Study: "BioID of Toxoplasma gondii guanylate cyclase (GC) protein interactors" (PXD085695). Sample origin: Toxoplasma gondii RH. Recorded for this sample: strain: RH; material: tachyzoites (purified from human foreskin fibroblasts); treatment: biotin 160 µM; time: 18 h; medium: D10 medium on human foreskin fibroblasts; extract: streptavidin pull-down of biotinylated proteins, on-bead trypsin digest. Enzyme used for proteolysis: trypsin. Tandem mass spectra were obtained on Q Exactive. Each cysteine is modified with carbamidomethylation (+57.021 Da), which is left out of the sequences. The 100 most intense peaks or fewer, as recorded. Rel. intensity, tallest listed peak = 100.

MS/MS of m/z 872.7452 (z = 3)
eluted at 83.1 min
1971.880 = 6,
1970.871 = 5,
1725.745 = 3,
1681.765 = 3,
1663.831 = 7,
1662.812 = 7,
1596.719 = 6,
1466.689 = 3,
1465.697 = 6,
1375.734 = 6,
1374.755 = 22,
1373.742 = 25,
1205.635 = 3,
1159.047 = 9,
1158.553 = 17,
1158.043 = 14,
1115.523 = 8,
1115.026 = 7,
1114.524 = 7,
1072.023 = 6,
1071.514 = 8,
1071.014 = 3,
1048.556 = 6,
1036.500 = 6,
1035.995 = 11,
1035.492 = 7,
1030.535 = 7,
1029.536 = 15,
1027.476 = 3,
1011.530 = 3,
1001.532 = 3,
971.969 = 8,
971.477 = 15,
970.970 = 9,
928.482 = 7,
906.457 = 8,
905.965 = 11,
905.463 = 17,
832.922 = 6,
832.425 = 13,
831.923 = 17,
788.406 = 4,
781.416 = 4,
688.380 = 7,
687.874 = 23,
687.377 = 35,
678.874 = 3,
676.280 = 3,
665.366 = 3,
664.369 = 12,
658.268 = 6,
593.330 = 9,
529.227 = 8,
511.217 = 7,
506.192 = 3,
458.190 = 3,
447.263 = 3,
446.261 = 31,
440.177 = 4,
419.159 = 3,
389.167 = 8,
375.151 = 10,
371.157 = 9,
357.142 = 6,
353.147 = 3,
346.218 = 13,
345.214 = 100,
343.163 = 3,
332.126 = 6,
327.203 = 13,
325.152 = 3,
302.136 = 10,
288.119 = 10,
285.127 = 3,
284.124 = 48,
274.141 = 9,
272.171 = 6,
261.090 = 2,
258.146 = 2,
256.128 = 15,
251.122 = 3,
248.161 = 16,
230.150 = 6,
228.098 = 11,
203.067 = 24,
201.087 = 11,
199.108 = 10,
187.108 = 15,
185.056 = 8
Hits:
  DSVSSAEMFSSDPVEREVAFTPTK (confident)
Mods: none | Molecular formula: C112H174N28O42S | Error: +2.9 ppm | Intensity explained: 77% | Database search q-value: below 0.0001 | Precursor neutral mass: 2615.214 Da | Residues whose order the peaks leave open: D1-S2, S11-D12, P13-V18, T23-K24
Labelled peaks: 185.056 [b2-H2O] | 187.108 [int. SV] | 199.108 [int. TP] | 201.087 [int. AE] | 203.067 [b2] | 230.150 [y2-H2O] | 248.161 [y2] | 261.090 [int. EM] | 274.141 [a3] | 284.124 [b3-H2O] | 285.127 [b3-H2O+i] | 288.119 [int. SAE] | 302.136 [b3] | 327.203 [y3-H2O] | 332.126 [int. AEM] | 345.214 [y3] | 346.218 [y3+i] | 371.157 [b4-H2O] | 375.151 [int. SSAE] | 389.167 [b4] | 419.159 [int. SAEM] | 446.261 [y4] | 447.263 [y4+i] | 458.190 [b5-H2O] | 529.227 [b6-H2O] | 593.330 [y5] | 658.268 [b7-H2O] | 664.369 [y6] | 676.280 [b7] | 687.377 [y12^2] | 687.874 [y12^2+i] | 688.380 [y12^2+2i] | 788.406 [y14^2] | 831.923 [y15^2] | 832.425 [y15^2+i] | 832.922 [y15^2+2i] | 905.463 [y16^2] | 905.965 [y16^2+i] | 970.970 [y17^2] | 971.477 [y17^2+i] | 1035.492 [y18^2] | 1035.995 [y18^2+i] | 1036.500 [y18^2+2i] | 1071.014 [y19^2] | 1114.524 [y20^2] | 1115.026 [y20^2+i] | 1115.523 [y20^2+2i] | 1158.043 [y21^2] | 1158.553 [y21^2+i] | 1159.047 [y21^2+2i] | 1373.742 [y12] | 1374.755 [y12+i]